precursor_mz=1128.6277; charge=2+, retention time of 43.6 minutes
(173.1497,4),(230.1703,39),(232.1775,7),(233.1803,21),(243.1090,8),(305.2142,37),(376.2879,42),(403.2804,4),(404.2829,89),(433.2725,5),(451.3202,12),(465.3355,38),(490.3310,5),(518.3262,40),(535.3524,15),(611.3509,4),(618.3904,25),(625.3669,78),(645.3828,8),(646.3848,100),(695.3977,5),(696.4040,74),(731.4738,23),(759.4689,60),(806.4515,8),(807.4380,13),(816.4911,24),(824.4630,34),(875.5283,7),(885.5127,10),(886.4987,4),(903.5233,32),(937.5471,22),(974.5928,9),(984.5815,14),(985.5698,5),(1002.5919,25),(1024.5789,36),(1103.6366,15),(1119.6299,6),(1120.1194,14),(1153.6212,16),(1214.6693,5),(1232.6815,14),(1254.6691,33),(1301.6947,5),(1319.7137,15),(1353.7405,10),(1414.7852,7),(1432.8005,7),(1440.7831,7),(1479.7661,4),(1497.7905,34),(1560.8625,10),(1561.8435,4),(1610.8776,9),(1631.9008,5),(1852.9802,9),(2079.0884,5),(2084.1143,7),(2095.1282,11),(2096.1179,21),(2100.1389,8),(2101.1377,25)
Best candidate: (tmtpro)-VNQIGSVTESLQAC(pam)K(tmtpro) - tentative / (tmtpro)-VNQIGSVTESIQAC(pam)K(tmtpro) - tentative
Mass alone cannot separate the I and L versions.
Matched peaks, assuming the first: 243.1090 is int. NQ, 305.2142 is cleaved tag, 376.2879 is a1, 404.2829 is b1, 451.3202 is y1, 490.3310 is a2, 518.3262 is b2, 618.3904 is a3, 625.3669 is y2, 646.3848 is b3, 696.4040 is y3, 731.4738 is a4, 759.4689 is b4, 806.4515 is y4-H2O, 807.4380 is y4-NH3, 816.4911 is b5, 824.4630 is y4, 875.5283 is a6, 885.5127 is b6-H2O, 886.4987 is b6-NH3, 903.5233 is b6, 937.5471 is y5, 974.5928 is a7, 984.5815 is b7-H2O, 985.5698 is b7-NH3, 1002.5919 is b7, 1024.5789 is y6, 1103.6366 is b8, 1119.6299 is precursor-H2O 2+, 1120.1194 is precursor-NH3 2+, 1153.6212 is y7, 1214.6693 is b9-H2O, 1232.6815 is b9, 1254.6691 is y8, 1301.6947 is b10-H2O, 1319.7137 is b10, 1353.7405 is y9, 1414.7852 is b11-H2O, 1432.8005 is b11, 1440.7831 is y10, 1497.7905 is y11, 1560.8625 is b12, 1610.8776 is y12, 1631.9008 is b13, 1852.9802 is y14

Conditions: Organism of origin: Homo sapiens. The proteins underwent trypsin digestion. Precursors were fragmented using HCD; instrument: Q Exactive HF.